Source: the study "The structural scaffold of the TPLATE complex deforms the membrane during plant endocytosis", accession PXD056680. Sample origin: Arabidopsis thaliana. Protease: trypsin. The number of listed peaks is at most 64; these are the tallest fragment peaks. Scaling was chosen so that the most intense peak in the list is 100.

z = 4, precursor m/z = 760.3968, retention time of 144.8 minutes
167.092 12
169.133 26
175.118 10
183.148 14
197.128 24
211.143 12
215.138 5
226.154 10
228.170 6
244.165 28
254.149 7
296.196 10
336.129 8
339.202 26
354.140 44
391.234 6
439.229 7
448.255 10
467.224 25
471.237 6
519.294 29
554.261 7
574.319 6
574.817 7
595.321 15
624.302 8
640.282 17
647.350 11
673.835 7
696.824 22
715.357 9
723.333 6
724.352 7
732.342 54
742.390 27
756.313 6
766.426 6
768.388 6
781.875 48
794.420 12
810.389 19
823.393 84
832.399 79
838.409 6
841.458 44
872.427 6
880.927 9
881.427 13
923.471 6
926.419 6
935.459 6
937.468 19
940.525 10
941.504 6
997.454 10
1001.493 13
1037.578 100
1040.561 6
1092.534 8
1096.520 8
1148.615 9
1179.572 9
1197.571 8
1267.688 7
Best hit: SEHISSDTEVH(+57.02)LAVTPLQPVVFFGFPK
How sure: 55%
Other candidates: SEHISSDTE(+57.02)VHLAVTPLQPVVFFGFPK, probability 15%
Measured neutral mass: 3037.558 Da
Annotated peaks for the leading candidate: y9 at 1037.58, b15-H2O²⁺ at 823.39, b15²⁺ at 832.40, b13²⁺ at 732.34, b14²⁺ at 781.88, b3 at 354.14, y7 at 841.46, y9²⁺ at 519.29, y2 at 244.17, y6 at 742.39, PLQ internal at 339.20, PV-CO internal at 169.13, b4 at 467.22, PV internal at 197.13, b12²⁺ at 696.82, b17²⁺ at 937.47, b11²⁺ at 640.28, y5 at 595.32, PL-CO internal at 183.15, b16²⁺ 13C at 881.43, b18²⁺ at 1001.49, PL internal at 211.14, PVVFFG internal at 647.35, y2-H2O at 226.15, PVV internal at 296.20, y4 at 448.26, y8 at 940.53, y10-NH3 at 1148.62, b16²⁺ at 880.93, b3-H2O at 336.13, b5 at 554.26, a4 at 439.23, y10-NH3²⁺ at 574.82, y3 at 391.23, y25³⁺ at 941.50, b13-H2O²⁺ at 723.33, b7 at 756.31